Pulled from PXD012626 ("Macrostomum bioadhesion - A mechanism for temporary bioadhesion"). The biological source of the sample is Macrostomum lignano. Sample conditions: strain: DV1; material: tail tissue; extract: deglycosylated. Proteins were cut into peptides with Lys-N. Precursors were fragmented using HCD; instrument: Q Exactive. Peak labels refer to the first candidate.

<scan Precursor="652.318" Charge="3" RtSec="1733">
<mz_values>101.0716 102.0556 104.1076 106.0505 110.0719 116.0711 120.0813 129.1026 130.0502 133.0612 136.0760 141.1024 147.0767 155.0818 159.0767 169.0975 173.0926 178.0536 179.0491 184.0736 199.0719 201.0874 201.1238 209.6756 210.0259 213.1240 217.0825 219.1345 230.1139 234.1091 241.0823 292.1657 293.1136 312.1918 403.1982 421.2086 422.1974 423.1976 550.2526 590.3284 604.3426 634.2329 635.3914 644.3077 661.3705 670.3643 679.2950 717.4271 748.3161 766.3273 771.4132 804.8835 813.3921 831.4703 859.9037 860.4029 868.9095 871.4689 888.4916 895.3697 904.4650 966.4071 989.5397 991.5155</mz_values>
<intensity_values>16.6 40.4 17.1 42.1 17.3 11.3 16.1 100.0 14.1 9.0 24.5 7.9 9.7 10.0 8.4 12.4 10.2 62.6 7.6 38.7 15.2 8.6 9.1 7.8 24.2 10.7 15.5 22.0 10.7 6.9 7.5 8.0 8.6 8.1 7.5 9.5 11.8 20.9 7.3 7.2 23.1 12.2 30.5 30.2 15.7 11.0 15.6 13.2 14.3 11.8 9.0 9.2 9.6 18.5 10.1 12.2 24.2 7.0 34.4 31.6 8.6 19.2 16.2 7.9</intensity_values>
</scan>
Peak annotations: {"106.0505": "y1", "219.1345": "y2", "604.3426": "y5", "717.4271": "y6", "831.4703": "y7", "888.4916": "y8", "989.5397": "y9", "292.1657": "b2", "421.2086": "b3", "550.2526": "b4", "679.2950": "b5", "766.3273": "b6", "895.3697": "b7", "966.4071": "b8", "804.8835": "b14++", "868.9095": "b15++", "201.1238": "y2-H2O", "871.4689": "y8-NH3", "403.1982": "b3-H2O", "748.3161": "b6-H2O", "859.9037": "b15-H2O++", "860.4029": "b15-NH3++", "230.1139": "internal-ATG", "101.0716": "imm. Q", "102.0556": "imm. E", "136.0760": "imm. Y"}
Leading candidate: KYEEESEATGNLRTQLS
Reliability: 0.99
Modifications: none
Theoretical neutral mass: 1953.9280 Da
Bonds covered: 14 of 16
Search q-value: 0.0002
Measured neutral mass: 1953.932 Da